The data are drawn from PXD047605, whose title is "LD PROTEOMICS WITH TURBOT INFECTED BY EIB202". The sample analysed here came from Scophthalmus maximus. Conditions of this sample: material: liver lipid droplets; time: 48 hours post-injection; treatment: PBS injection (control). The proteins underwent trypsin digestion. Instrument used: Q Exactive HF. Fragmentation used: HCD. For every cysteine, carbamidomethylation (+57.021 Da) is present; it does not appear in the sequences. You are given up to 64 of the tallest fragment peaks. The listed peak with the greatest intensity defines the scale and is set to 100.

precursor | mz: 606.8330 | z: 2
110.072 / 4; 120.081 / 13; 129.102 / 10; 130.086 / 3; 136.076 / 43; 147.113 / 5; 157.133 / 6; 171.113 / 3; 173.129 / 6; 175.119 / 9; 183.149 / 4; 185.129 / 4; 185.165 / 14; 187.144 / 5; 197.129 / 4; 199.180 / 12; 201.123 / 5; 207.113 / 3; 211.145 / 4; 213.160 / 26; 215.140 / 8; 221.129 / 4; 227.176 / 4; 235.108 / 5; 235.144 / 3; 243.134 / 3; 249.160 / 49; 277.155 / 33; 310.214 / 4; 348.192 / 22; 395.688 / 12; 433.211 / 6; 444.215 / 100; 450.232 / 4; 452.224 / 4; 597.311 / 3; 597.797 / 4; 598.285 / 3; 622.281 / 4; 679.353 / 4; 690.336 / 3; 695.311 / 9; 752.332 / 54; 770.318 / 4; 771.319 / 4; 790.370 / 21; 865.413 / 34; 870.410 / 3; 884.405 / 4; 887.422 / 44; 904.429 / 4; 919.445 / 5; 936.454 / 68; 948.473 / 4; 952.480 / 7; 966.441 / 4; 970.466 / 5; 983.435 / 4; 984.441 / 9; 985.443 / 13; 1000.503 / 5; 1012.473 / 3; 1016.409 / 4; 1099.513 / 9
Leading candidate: VLLPPAGDSSTR
Probability: 99%
Molecular formula: C52H89N15O18 | Calculated mass: 1211.6510 Da | Error: +0.4 ppm | Matched intensity: 30% | Precursor neutral mass: 1211.651 Da | Order taken from the database: V1-L2, P5-A6, G7-D8, S9-T11
Matched peaks: y1 (175.119), a2 (185.165), b2 (213.160), y8^2 (395.688), y9^2 (444.215), y4 (450.232), y6 (622.281), y8 (790.370), y9 (887.422), y10 (1000.503)